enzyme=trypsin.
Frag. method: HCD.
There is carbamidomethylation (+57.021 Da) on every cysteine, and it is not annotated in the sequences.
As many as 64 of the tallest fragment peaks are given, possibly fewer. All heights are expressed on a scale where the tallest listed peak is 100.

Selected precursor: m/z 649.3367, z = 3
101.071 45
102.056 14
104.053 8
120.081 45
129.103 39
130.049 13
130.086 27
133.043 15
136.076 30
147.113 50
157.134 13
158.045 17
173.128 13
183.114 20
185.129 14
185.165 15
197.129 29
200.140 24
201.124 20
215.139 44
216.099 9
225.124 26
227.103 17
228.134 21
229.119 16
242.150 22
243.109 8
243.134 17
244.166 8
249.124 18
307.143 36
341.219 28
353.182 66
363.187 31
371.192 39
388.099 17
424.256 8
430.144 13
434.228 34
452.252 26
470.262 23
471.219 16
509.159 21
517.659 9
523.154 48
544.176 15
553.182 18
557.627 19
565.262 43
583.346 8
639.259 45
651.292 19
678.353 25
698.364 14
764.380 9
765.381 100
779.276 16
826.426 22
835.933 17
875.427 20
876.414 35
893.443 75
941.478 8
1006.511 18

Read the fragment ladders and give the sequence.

Precursor (3+) at m/z 649.3367: neutral mass 1944.988 Da.

The y ions, taken from the C-terminus, build up from water plus a proton (19.018):
y1 147.113: +128.095 = K
y3 363.187: +216.074 = a gap that may be D + T, or E + S (this step gives no order)
y4 434.228: +71.041 = A
y5 565.262: +131.034 = M
y6 678.353: +113.091 = L/I
y7 765.381: +87.028 = S
y8 893.443: +128.062 = Q
y9 1006.511: +113.068 = L/I
Going from the last y ion to the whole peptide (MH+): 939.48 = a gap (residues unknown)

For the b series, read from the N-terminus and start from a proton (1.007):
b2 243.134: +242.127 = a gap that may be E + L/I, or K + N (this step gives no order)
b3 371.192: +128.058 = Q
b4 470.262: +99.070 = V
b5 583.346: +113.084 = L/I
b6 698.364: +115.018 = D
b ion 826.426: +128.062 = a gap that may be Q, or A + G (this step gives no order)

b 826.426 plus y 1006.511 differs from the neutral mass plus two protons by 114.07 = N

The steps fix [242.127]QVLD[128.062]NLQSLMA[216.074]K, where a mass stands for residues that they leave open. Each L may be isoleucine.

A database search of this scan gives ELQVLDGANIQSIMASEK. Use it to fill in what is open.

EL weighs 242.127, for the gap of 242.127.
GA weighs 128.059, for the gap of 128.062.
SE weighs 216.075, for the gap of 216.074.
Whole peptide: calculated 1944.983 Da, measured 1944.988.

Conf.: very strong, 99%
Fragment ions:
immonium Q	101.071
a1	102.056
immonium M	104.053
y1-H2O	129.103
y1-NH3	130.086
y1	147.113
int. SI-CO	173.128
int. SI-H2O	183.114
int. QV-CO	200.140
int. SI	201.124
a2	215.139
int. QS	216.099
b2-H2O	225.124
int. QV	228.134
int. LD	229.119
int. LQ	242.150
int. GAN	243.109
b2	243.134
int. LQV	341.219
b3-H2O	353.182
y3	363.187
b3	371.192
y4	434.228
b4-H2O	452.252
b4	470.262
y5	565.262
b5	583.346
y6	678.353
b6	698.364
y7	765.381
b8	826.426
y8-H2O	875.427
y8-NH3	876.414
y8	893.443
y9	1006.511